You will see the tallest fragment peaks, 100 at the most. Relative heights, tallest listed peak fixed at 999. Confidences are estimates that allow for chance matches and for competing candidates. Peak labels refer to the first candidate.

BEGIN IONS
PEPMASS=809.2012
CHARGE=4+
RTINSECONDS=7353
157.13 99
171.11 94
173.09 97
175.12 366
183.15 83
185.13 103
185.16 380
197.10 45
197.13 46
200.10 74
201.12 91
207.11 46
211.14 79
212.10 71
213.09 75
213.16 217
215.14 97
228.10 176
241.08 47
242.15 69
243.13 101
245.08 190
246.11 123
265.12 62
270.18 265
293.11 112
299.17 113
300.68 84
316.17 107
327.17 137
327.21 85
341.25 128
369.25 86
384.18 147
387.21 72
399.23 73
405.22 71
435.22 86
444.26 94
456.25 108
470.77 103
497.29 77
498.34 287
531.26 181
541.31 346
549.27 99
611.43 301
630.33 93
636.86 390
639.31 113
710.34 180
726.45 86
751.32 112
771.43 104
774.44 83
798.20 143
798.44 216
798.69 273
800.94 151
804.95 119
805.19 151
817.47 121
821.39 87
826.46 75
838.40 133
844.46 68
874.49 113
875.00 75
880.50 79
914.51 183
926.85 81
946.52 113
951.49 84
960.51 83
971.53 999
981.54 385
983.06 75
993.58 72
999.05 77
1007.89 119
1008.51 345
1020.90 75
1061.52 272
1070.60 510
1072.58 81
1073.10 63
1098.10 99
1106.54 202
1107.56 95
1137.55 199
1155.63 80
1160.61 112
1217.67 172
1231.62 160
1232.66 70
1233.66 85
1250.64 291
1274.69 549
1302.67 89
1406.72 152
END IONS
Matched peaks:
175.12	y1 +R
444.26	y4 +PAT
300.68	y5²⁺ +R
826.46	y7 +PE
1072.58	y9 +FV
387.21	y10³⁺ +S
636.86	y11²⁺ +L
999.05	y18²⁺
1098.10	y20²⁺ +PT
817.47	y22³⁺ +RV
926.85	y26³⁺
456.25	b4
470.77	b9²⁺
774.44	b15²⁺
874.49	b17²⁺ +SL
981.54	b19²⁺ +VD
405.22	y7-NH3²⁺
197.10	b2-NH3
327.17	b7-H2O²⁺
1073.10	b21-NH3²⁺
804.95	prec-NH3⁴⁺
Best candidate: GRLEGSAIRVPTPNVSLVDLSFVPERPATR
Confidence in the match: highly likely, 90%
Other possibilities: none close
Modifications: none | Chemical formula: C142H237N43O43 | Share of listed intensity explained: 19% | Cleavages seen: 14 of 29 | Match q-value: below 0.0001 | Species: Ruegeria pomeroyi

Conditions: Species listed for the study: Alteromonas macleodii and Ruegeria pomeroyi DSS-3. Conditions of this sample: strain: DSS-3; material: cells; medium: glucose + acetate. Proteins were digested with trypsin. Mass spectrometer used: Orbitrap Fusion.